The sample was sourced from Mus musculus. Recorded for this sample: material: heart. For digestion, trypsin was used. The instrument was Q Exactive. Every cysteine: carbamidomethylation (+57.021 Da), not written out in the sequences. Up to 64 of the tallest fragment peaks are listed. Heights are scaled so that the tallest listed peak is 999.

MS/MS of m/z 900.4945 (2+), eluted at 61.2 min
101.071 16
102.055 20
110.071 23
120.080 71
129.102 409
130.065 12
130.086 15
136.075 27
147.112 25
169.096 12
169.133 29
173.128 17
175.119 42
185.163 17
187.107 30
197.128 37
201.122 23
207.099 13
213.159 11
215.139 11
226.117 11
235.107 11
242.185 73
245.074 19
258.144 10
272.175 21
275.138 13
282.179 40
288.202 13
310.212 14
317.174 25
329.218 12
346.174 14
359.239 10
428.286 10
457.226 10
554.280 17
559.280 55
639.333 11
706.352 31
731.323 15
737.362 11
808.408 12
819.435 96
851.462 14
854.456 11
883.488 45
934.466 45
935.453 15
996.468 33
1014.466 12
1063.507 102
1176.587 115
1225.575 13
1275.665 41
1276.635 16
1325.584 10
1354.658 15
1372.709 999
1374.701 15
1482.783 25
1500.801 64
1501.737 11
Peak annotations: imm E 102.055, b2-H2O+ 169.096, internal PV-CO 169.133, internal SL-CO 173.128, y1+ 175.119, internal VI-CO 185.163, b2+ 187.107, internal PV 197.128, internal SL 201.122, internal VI 213.159, internal LK 242.185, internal ED 245.074, b3-H2O+ 282.179, internal PVI 310.212, internal SLK 329.218, y3+ 359.239, b4+ 428.286, internal VIED 457.226, internal PVIED 554.280, y6+ 706.352, y7+ 819.435, y8+ 934.466, y9+ 1063.507, y10+ 1176.587, y11+ 1275.665, y12+ 1372.709, y13-H2O+ 1482.783, y13+ 1500.801
Putative peptide: VSLKPVIEDLSMELAR
Certainty: probable
Other candidates: nothing close
Bonds covered: 11 of 15; Organism: Mus musculus; Stretches of unproven order: V1-S2, S11-E13, L14-A15